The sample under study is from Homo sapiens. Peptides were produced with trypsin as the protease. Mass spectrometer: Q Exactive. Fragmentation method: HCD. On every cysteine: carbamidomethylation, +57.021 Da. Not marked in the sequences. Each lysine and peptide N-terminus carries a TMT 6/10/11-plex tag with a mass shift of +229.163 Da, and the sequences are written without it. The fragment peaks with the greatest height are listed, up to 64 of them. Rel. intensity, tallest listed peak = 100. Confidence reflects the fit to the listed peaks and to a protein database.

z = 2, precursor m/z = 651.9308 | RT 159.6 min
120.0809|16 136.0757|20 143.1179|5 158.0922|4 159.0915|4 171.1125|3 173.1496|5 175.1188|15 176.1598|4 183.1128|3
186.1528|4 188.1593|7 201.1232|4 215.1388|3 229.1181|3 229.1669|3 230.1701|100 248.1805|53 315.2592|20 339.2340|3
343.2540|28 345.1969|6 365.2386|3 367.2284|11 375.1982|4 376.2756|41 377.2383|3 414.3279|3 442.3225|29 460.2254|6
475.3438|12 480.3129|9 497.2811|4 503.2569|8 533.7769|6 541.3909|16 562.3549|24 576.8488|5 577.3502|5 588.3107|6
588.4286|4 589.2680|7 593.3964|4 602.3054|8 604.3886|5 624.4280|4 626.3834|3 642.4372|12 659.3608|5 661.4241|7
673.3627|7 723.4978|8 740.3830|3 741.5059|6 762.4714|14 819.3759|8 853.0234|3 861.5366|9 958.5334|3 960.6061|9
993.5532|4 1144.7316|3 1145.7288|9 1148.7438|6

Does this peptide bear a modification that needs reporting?
No reportable modification.

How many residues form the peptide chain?
Peptide length = 7 residues.

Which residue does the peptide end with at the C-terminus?
Residue: lysine (K).

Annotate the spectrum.
376.2756 y(1) +K, 562.3549 y(2) +W, 661.4241 y(3) +V, 762.4714 y(4) +T, 861.5366 y(5) +V, 960.6061 y(6) +V, 343.2540 b(1) +I, 442.3225 b(2) +V, 541.3909 b(3) +V, 642.4372 b(4) +T, 741.5059 b(5) +V, 624.4280 b(4)-H2O, 723.4978 b(5)-H2O, 315.2592 a(1), 414.3279 a(2), 159.0915 immonium W, 230.1701 whole tag

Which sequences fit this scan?
IVVTVWK, probability 99%

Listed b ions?
b1, b2, b3, b4 and b5.

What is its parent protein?
Trafficking protein particle complex subunit 14 (TRAPPC14, Q8WVR3), residues 170 to 176.

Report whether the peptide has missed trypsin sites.
None were missed.

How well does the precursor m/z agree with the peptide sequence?
Calculated m/z 651.9311 implies an error of -0.5 ppm.